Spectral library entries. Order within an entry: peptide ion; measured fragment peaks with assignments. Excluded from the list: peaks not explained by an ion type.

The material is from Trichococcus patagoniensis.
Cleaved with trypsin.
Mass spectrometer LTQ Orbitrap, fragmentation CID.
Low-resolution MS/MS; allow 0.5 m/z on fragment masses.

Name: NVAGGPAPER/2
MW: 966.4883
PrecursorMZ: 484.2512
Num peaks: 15
185.93 25 a2
213.90 36 b2
284.99 37 b3
325.00 3 b4-NH3
341.98 11 b4
382.01 12 b5-NH3
398.96 14 b5
401.19 7 y3
427.07 7 y9(2+)
472.07 16 y4
474.99 18 p-H2O(2+)
569.32 28 y5
626.42 16 y6
683.39 53 y7
754.24 100 y8
Confidence: 99%